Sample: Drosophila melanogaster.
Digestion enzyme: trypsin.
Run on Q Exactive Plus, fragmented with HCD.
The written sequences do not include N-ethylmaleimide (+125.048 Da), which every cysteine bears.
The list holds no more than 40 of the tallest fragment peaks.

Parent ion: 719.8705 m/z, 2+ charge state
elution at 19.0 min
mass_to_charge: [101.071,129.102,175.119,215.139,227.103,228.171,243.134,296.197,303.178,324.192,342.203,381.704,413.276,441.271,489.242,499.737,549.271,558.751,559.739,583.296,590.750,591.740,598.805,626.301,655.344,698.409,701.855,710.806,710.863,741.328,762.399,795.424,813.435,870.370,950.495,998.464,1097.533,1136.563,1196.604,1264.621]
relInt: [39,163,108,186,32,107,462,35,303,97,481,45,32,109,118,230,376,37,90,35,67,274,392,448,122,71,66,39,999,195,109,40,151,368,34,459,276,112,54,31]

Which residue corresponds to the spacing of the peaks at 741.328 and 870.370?
Observed difference: 129.042. Matching residue: glutamate (E). Residue mass: 129.043.

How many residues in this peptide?
12 residues.

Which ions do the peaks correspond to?
175.119	y1+ +R
303.178	y2+ +Q
489.242	y4+ +GE
626.301	y5+ +H
741.328	y6+ +D
870.370	y7+ +E
998.464	y8+ +K
499.737	y8++
1097.533	y9+ +V
549.271	y9++
1196.604	y10+ +V
598.805	y10++
655.344	y11++ +L
243.134	b2+ +EL
342.203	b3+ +V
441.271	b4+ +V
698.409	b6+ +KE
813.435	b7+ +D
950.495	b8+ +H
1136.563	b10+ +GE
1264.621	b11+ +Q
324.192	b3-H2O+
795.424	b7-H2O+
215.139	a2+
413.276	a4+
710.863	prec-H2O++
228.171	internal VK
101.071	Imm-Q

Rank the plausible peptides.
ELVVKEDHGEQR
Estimated probability: 99%

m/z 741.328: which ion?
Peak m/z 741.328 -> y6+: the last 6 residues (DHGEQR), charge 1+.

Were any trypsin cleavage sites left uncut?
Missed cleavages: 1; C-terminal to K5.

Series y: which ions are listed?
y1, y2, y4, y5, y6, y7, y8, y9, y10 and y11.

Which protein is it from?
FI21236p1 (rump, Q9VHC7), residues 127 to 138.